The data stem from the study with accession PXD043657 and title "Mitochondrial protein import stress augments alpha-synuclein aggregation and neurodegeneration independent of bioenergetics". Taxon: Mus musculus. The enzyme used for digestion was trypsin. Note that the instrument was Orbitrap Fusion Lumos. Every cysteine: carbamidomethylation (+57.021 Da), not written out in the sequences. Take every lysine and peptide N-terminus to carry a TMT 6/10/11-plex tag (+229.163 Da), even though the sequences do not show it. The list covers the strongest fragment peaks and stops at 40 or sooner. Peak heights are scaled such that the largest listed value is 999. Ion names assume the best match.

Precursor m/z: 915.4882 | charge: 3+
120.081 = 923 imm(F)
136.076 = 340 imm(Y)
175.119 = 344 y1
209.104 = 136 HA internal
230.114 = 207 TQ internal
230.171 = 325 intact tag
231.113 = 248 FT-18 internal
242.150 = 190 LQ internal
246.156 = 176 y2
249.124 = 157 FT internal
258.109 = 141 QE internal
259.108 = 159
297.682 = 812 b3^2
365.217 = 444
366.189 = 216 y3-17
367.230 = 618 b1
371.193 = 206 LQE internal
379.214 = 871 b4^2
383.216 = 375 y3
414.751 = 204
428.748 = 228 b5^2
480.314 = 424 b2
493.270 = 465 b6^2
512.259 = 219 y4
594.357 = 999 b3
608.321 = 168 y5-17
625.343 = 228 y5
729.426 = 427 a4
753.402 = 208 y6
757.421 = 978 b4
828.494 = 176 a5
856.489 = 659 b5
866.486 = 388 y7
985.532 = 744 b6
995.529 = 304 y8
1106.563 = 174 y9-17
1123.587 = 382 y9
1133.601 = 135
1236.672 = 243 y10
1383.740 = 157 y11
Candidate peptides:
1) HLNYVEFTQFLQELQLEHAR | near certain, 99%
PTMs: only the fixed ones
Monoisotopic mass: 2743.4285 Da
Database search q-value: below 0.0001
Source protein: Electrogenic aspartate/glutamate antiporter SLC25A12, mitochondrial (Slc25a12, Q8BH59)
Location: 144-163
Species: Mus musculus